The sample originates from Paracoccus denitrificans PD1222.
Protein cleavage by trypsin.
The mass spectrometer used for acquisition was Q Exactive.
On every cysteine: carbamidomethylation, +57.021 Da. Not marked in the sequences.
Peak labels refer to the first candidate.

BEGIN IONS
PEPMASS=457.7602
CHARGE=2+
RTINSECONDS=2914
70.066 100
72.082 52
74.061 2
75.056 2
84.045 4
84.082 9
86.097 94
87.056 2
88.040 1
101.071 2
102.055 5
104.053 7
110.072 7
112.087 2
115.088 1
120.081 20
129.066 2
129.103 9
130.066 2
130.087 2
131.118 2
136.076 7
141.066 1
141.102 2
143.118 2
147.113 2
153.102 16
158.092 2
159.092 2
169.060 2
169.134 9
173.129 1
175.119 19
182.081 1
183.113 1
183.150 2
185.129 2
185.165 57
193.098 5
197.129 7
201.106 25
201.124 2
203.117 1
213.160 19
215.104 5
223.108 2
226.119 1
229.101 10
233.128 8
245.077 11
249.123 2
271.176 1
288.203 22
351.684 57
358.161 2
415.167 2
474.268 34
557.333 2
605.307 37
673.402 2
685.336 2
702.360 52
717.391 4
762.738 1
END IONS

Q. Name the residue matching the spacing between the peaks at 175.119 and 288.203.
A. gap=113.084; residue=leucine or isoleucine (L/I); residue mass=113.084

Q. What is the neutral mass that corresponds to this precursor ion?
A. In daltons, 913.506, from (m/z − 1.00728) × 2.

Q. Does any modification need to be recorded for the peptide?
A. No reportable modification.

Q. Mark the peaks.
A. 175.119: y1 +R | 288.203: y2 +I | 474.268: y4 +GE | 605.307: y5 +M | 702.360: y6 +P | 351.684: y6++ | 213.160: b2 +VL | 158.092: y1-NH3 | 271.176: y2-NH3 | 685.336: y6-NH3 | 185.165: a2 | 201.106: int. PM-CO | 229.101: int. PM | 415.167: int. PMGE | 70.066: Imm-P | 72.082: Imm-V | 84.045: Imm-E-H2O | 86.097: Imm-L/I | 102.055: Imm-E | 104.053: Imm-M | 112.087: Imm-R-NH3

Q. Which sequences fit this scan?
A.
#1 VLPMGEIR [very high]

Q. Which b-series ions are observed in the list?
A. b2.

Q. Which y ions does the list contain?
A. y1, y2, y4, y5 and y6.